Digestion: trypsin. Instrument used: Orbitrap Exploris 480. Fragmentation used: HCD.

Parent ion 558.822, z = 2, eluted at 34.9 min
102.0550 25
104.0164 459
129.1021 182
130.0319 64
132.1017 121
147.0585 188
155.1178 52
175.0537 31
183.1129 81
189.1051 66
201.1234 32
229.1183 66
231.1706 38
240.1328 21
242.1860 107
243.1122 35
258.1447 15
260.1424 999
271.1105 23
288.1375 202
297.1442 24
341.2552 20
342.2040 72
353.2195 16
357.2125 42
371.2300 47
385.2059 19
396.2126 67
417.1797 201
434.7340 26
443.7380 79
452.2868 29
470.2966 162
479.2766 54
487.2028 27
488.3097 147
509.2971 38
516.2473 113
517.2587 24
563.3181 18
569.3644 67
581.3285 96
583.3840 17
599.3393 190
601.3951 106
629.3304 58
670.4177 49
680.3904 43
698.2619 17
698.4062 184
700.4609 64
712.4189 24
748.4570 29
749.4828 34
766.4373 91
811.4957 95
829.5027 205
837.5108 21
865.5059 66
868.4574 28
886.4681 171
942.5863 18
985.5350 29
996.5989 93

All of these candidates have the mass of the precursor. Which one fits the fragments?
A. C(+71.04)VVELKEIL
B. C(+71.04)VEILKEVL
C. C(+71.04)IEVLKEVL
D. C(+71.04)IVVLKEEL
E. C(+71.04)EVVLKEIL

C fits best. Count the b and y ions that match: 3 for A, 10 for B, 14 for C, 5 for D and 3 for E.

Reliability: 90%
Ions assigned:
y1	132.1017
y2	231.1706
y4	488.3097
y5	601.3951
y6	700.4609
y7	829.5027
y8	942.5863
b2	288.1375
b3	417.1797
b4	516.2473
b5	629.3304
b7	886.4681
b7++	443.7380
b8	985.5350
y3-H2O	342.2040
y4-H2O	470.2966
y5-H2O	583.3840
y7-H2O	811.4957
b7-H2O	868.4574
b7-H2O++	434.7340
a1	147.0585
a2	260.1424
internal EV-CO	201.1234
internal EV	229.1183
internal KE-H2O	240.1328
internal LK	242.1860
internal KE	258.1447
internal VLK	341.2552
internal LKE-H2O	353.2195
internal KEV	357.2125
internal LKE	371.2300
imm. E	102.0550